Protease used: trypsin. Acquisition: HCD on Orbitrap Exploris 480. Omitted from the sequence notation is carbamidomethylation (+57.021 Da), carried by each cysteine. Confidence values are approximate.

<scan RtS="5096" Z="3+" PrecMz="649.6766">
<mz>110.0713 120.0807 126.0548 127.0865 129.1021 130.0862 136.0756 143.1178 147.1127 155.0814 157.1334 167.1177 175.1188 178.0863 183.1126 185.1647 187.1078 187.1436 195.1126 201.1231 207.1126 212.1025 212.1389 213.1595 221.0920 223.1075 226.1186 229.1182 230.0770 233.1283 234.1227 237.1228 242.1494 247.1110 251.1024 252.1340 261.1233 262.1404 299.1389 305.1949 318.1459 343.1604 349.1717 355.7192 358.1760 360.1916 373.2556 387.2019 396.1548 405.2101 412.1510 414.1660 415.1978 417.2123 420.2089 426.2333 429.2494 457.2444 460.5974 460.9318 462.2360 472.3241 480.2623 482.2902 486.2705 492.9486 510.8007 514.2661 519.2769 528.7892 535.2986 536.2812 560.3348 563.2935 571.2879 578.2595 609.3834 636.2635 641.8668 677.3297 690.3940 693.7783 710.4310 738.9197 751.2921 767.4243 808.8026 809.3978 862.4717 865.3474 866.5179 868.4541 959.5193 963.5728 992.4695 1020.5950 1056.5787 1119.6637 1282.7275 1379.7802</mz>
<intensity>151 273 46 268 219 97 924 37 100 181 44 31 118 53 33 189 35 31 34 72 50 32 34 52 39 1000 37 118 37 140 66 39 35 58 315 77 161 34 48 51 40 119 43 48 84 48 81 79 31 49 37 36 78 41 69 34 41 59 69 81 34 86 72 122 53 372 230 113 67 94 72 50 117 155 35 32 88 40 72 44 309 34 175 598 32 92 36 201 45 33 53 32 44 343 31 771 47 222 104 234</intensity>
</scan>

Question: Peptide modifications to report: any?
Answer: No, none.

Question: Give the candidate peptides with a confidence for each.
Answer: SYYGPPYVGPGVTHVVVR
Confidence: 99%

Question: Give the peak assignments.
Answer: 110.0713 H immonium | 127.0865 int GP-28 | 136.0756 Y immonium | 155.0814 int GP | 167.1177 int PP-28 | 175.1188 y1 | 183.1126 int VT-18 | 195.1126 int PP | 201.1231 int VT | 212.1025 int GPG | 221.0920 int YG | 223.1075 a2 | 233.1283 int PY-28 | 251.1024 b2 | 252.1340 int GPP | 261.1233 int PY | 305.1949 y5(2+) | 318.1459 int YGP | 355.7192 y6(2+) | 358.1760 int PPY | 360.1916 int PYV | 373.2556 y3 | 396.1548 b3-18 | 414.1660 b3 | 415.1978 int YGPP | 417.2123 int PYVG | 457.2444 int PPYV | 472.3241 y4 | 482.2902 y9(2+) | 510.8007 y10(2+) | 514.2661 int PPYVG | 560.3348 y11(2+) | 571.2879 int PYVGPG | 609.3834 y5 | 641.8668 y12(2+) | 690.3940 y13(2+) | 710.4310 y6 | 738.9197 y14(2+) | 767.4243 y15(2+) | 866.5179 y8 | 963.5728 y9 | 1020.5950 y10 | 1119.6637 y11 | 1282.7275 y12 | 1379.7802 y13